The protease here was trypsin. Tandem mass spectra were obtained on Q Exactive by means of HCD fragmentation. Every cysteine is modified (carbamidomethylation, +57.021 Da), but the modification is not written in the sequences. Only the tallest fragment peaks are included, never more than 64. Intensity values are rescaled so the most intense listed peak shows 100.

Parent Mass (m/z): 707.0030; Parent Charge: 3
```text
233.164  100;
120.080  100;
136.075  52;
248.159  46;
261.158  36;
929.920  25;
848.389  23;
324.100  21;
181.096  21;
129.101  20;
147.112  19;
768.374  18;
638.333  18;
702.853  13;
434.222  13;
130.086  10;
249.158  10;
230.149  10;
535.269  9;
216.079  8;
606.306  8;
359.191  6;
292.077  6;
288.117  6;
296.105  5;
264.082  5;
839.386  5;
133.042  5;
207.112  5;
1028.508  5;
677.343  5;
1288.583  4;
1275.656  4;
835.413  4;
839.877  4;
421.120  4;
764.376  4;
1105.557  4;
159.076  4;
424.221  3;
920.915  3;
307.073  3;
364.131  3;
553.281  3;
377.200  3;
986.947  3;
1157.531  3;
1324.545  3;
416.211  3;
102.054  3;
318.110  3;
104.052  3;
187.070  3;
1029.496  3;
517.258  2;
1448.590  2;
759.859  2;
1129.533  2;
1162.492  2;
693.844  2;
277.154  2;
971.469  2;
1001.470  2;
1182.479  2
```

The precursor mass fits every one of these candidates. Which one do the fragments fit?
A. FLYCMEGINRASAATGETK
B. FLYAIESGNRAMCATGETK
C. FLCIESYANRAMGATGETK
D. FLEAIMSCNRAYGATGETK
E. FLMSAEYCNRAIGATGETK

It is A, FLYCMEGINRASAATGETK. Matched b and y ions: 20 for A, 12 for B, 9 for C, 9 for D and 9 for E.

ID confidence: very high
Assigned peaks: y(1)+ at 147.112 | y(2)+ at 248.159 | y(3)+ at 377.200 | y(4)+ at 434.222 | y(5)+ at 535.269 | y(6)+ at 606.306 | y(7)+ at 677.343 | y(8)+ at 764.376 | y(9)+ at 835.413 | y(11)+ at 1105.557 | y(11)++ at 553.281 | y(13)+ at 1275.656 | y(13)++ at 638.333 | y(14)++ at 702.853 | y(15)++ at 768.374 | y(16)++ at 848.389 | y(17)++ at 929.920 | b(2)+ at 261.158 | b(3)+ at 424.221 | b(18)++ at 986.947 | y(1)-H2O+ at 129.101 | y(1)-NH3+ at 130.086 | y(2)-H2O+ at 230.149 | y(3)-H2O+ at 359.191 | y(4)-H2O+ at 416.211 | y(5)-H2O+ at 517.258 | y(14)-H2O++ at 693.844 | y(15)-NH3++ at 759.859 | y(16)-H2O++ at 839.386 | y(16)-NH3++ at 839.877 | y(17)-H2O++ at 920.915 | a(2)+ at 233.164 | internal-AS at 159.076 | internal-EG at 187.070 | internal-LY-CO at 249.158 | internal-CM-CO at 264.082 | internal-LY at 277.154 | internal-TGE at 288.117 | internal-CM at 292.077 | internal-YC-CO at 296.105 | internal-MEG at 318.110 | internal-YC at 324.100 | internal-CME at 421.120 | E immonium at 102.054 | M immonium at 104.052 | F immonium at 120.080 | C(cam) immonium at 133.042 | Y immonium at 136.075